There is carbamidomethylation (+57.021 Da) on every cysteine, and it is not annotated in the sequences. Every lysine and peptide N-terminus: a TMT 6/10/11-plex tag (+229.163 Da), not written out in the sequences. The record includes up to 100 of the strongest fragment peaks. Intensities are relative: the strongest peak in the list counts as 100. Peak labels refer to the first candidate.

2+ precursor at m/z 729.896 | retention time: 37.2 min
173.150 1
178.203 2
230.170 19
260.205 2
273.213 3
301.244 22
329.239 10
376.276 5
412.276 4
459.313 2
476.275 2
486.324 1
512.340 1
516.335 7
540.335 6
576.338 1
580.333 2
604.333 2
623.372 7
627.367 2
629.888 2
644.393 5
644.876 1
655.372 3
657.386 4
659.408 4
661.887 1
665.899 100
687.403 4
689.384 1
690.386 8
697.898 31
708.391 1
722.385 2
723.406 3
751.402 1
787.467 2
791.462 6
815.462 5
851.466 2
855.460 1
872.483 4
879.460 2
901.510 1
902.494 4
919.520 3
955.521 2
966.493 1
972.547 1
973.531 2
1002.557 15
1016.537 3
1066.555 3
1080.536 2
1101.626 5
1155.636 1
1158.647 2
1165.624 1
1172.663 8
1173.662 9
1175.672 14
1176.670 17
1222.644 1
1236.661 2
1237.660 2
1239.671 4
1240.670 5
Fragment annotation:
- y(1) +K, 376.28
- y(3) +GM[Oxidation], 580.33
- y(4) +Q, 708.39
- y(5) +F, 855.46
- b(1) +V, 329.24
- b(2) +M[Oxidation], 476.28
- b(3) +Q, 604.33
- b(4) +F, 751.40
- b(5) +Q, 879.46
- y(2)-CH4SO, 459.31
- y(3)-CH4SO, 516.34
- y(4)-CH4SO, 644.39
- y(4)-H2O, 690.39
- y(5)-CH4SO, 791.46
- y(6)-CH4SO, 919.52
- y(6)-NH3, 966.49
- y(7)-CH4SO, 1066.56
- b(2)-CH4SO, 412.28
- b(3)-CH4SO, 540.34
- b(4)-CH4SO, 687.40
- b(5)-CH4SO, 815.46
- b(6)-CH4SO, 872.48
- a(1), 301.24
- a(3), 576.34
- a(4), 723.41
- a(5), 851.47
- parent-CH4SO++, 697.90
- tag ion, 230.17
Interpretation: VM[Oxidation]QFQGM[Oxidation]K
Conf.: 90%
Molecular formula: C58[13C]8H109N13[15N]2O17S2; Intensity explained: 40%; Source protein: Legumain (Lgmn, O89017); Residues: 282-289; Protein's organism: Mus musculus; Measured neutral mass: 1457.777 Da; Order not shown by the fragments: G6-M7

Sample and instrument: The analysed material came from Mus musculus. Liver lysed in 8 M urea/TEAB, digested with LysC and trypsin, TMT 10-plex labelled, basic pH reverse-phase fractionation into 24 fractions, each run 2 h on Easy nLC 1200 with Orbitrap Fusion Lumos, HCD MS2. Experimental condition: run type: fraction series; material: liver; genotype: Hlcs floxed; time: 24 h fasted; tmt mix: eGFP-injected control and iCre-injected Hlcs liver knockout; fraction: 7. Digestion of the proteins employed trypsin. Fragment spectra were generated by HCD and measured on Orbitrap Fusion Lumos.